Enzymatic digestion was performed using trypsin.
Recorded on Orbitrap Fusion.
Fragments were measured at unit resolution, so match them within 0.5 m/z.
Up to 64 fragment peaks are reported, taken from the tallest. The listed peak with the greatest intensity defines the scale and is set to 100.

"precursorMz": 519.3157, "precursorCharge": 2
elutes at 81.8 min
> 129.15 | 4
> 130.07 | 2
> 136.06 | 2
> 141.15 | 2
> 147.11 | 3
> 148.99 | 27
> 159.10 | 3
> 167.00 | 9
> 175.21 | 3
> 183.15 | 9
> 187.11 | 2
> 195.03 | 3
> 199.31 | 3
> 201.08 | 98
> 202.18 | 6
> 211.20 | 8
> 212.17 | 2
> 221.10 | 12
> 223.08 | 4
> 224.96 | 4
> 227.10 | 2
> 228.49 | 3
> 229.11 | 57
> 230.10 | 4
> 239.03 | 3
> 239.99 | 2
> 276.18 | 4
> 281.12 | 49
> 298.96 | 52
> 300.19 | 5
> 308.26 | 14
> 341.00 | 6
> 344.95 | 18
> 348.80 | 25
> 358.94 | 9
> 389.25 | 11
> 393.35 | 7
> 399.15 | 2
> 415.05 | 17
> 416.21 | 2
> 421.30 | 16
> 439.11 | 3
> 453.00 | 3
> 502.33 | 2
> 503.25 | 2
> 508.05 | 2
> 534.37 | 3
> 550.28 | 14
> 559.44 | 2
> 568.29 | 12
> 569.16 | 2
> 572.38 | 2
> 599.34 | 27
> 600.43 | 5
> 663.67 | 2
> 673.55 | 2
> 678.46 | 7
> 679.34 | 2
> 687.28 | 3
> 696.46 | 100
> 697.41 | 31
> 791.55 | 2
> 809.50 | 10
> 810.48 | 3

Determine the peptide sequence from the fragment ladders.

The 2+ precursor at m/z 519.3157 corresponds to a neutral mass of 1036.617 Da.

Here is the y series, read from the C-terminus and starting from water plus a proton (19.018):
y1 147.11: +128.09 = K/Q
y2 276.18: +129.07 = E
y3 389.25: +113.07 = L/I
y4 502.33: +113.08 = L/I
y5 599.34: +97.01 = P
y6 696.46: +97.12 = P
y7 809.50: +113.04 = L/I
Remaining mass between the last y ion and MH+: 228.12 = a gap that may be D + L/I, or E + V, or M + P, or N + N (this step gives no order)

Reading, N- to C-terminus: (228.12 Da)LPPLLE(K/Q) (unresolved stretches are given as masses). Any L could be I.

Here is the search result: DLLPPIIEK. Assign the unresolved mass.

- DL: calculated 228.111, observed 228.12
Its calculated mass is 1036.617 Da, and the precursor gives 1036.617.

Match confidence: 99%
Fragment ions:
147.11,y1 +K
276.18,y2 +E
389.25,y3 +I
502.33,y4 +I
599.34,y5 +P
696.46,y6 +P
348.80,y6²⁺
809.50,y7 +L
229.11,b2 +DL
129.15,y1-H2O
678.46,y6-H2O
791.55,y7-H2O
211.20,b2-H2O
421.30,b4-H2O
201.08,a2
600.43,y5 iso1
697.41,y6 iso1
810.48,y7 iso1